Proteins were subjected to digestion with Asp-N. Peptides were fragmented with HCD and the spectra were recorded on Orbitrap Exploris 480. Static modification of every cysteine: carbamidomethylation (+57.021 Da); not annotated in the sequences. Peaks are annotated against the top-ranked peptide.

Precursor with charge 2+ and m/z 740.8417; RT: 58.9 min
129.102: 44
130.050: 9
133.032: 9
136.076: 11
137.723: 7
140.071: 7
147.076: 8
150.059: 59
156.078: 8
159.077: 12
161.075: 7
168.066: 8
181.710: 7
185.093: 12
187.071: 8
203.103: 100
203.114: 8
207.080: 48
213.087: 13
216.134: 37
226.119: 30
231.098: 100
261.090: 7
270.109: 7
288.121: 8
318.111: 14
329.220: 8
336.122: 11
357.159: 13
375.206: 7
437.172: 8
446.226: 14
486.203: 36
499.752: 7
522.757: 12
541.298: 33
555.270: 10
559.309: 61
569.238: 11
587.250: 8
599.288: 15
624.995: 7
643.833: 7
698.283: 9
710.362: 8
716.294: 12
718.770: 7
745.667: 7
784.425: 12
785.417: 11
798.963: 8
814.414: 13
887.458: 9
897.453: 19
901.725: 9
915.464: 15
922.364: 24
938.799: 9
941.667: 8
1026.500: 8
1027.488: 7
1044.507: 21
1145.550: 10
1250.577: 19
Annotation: 150.059 y1+, 207.080 y2+, 336.122 y3+, 437.172 y4+, 922.364 y8+, 1250.577 y11+, 231.098 b2+, 446.226 b4+, 559.309 b5+, 784.425 b7+, 915.464 b8+, 1044.507 b9+, 522.757 b9++, 1145.550 b10+, 318.111 y3-H2O+, 213.087 b2-H2O+, 541.298 b5-H2O+, 897.453 b8-H2O+, 1026.500 b9-H2O+, 1027.488 b9-NH3+, 203.103 a2+, 159.077 int EG-CO, 187.071 int EG, 216.134 int SK, 226.119 int PQ, 261.090 int ME, 270.109 int TEG-H2O, 288.121 int TEG, 329.220 int SKL, 357.159 int PQM, 486.203 int PQME, 587.250 int PQMET, 716.294 int PQMETE
Candidate: TESKLPQMETEGM
P(correct): 90%
Competing matches: none in contention
PTMs: none
Calculated mass: 1479.6585 Da
Cleavages seen: 9 of 12
Measured neutral mass: 1479.669 Da